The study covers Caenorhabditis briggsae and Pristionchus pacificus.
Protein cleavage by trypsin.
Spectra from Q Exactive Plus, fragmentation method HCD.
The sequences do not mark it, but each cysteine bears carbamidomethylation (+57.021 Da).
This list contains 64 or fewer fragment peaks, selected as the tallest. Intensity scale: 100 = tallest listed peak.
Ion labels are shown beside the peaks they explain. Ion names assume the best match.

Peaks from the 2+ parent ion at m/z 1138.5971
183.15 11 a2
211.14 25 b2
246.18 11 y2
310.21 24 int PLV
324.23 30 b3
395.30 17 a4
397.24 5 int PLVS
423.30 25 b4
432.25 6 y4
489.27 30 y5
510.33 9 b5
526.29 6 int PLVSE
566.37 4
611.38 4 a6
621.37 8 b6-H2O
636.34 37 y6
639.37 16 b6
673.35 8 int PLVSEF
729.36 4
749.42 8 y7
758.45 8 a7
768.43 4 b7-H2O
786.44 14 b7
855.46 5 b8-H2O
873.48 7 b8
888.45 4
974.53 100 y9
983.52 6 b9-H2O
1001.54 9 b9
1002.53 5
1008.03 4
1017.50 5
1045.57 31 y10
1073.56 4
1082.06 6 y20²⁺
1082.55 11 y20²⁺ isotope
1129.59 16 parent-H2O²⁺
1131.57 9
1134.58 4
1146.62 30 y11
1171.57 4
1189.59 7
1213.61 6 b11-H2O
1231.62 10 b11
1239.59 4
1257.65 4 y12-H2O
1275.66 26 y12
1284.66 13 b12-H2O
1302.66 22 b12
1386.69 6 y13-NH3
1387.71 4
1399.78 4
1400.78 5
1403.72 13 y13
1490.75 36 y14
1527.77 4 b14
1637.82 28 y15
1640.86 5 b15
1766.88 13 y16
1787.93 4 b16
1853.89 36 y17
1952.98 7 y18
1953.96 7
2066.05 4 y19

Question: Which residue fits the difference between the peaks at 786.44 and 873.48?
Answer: Gap of 87.04 observed, consistent with residue mass 87.03 for serine (S).

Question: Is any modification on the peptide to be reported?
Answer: No, none.

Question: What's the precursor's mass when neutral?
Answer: 2275.180 Da, found by subtracting 1.00728 from the m/z and multiplying the difference by 2.

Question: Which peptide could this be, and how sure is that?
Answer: LPLVSEFSQETAPQIFGGEVK, probability 99%

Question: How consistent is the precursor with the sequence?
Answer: Calc. m/z 1138.5941, error +2.6 ppm.